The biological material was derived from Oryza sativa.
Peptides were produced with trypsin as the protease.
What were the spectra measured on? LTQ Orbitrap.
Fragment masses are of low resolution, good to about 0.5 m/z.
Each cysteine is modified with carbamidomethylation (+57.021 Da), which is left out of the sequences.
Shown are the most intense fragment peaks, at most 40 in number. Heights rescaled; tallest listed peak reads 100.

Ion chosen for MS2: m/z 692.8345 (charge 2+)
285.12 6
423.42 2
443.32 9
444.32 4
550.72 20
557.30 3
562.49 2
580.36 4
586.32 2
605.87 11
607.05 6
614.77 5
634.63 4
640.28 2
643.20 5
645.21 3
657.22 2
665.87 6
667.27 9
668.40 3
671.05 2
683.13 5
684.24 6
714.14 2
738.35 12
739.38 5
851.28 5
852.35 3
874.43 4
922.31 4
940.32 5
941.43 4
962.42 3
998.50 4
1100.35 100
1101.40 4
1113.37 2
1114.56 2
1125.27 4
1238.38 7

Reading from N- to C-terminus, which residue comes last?
The residue is lysine (K).

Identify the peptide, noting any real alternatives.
{"VGQPECQYYLK": "high"}

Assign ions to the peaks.
285.12 [b_3]; 550.72 [y_8++]; 586.32 [y_4]; 605.87 [y_9-H2O++]; 614.77 [y_9++]; 671.05 [b_6]; 714.14 [y_5]; 874.43 [y_6]; 962.42 [b_8]; 1100.35 [y_8]; 1101.40 [y_8 13C]; 1125.27 [b_9]; 1238.38 [b_10]

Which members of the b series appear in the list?
b3, b6, b8, b9 and b10.

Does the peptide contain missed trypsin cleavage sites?
Missed cleavages: none.

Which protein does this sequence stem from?
Zinc finger CCCH domain-containing protein 66 (Os12g0405100, Q2QT65), residues 112 to 122.